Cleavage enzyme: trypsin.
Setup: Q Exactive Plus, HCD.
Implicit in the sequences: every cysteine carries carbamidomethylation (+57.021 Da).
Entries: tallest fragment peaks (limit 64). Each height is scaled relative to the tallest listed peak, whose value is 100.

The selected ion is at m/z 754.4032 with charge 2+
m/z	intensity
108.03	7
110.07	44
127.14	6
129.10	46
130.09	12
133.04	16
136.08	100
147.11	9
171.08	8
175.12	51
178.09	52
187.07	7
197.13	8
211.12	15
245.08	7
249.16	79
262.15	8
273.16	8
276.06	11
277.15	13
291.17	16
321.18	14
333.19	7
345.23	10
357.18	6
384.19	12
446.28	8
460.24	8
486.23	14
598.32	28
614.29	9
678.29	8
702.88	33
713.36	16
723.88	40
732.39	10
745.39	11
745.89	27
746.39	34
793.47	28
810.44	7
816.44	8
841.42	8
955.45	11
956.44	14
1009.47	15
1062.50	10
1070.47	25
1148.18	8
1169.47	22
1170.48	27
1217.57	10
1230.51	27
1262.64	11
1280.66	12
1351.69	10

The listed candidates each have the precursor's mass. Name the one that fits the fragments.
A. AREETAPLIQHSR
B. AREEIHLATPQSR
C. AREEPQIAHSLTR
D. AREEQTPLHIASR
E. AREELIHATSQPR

The answer is D, AREEQTPLHIASR.

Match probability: 0.99
Assigned peaks:
110.07,imm. H
175.12,y1
211.12,b2-NH3
262.15,y2
333.19,y3
357.18,b3
446.28,y4
486.23,b4
614.29,b5
745.39,precursor-H2O^2+
745.89,precursor-NH3^2+
793.47,y7
1262.64,y11-H2O
1280.66,y11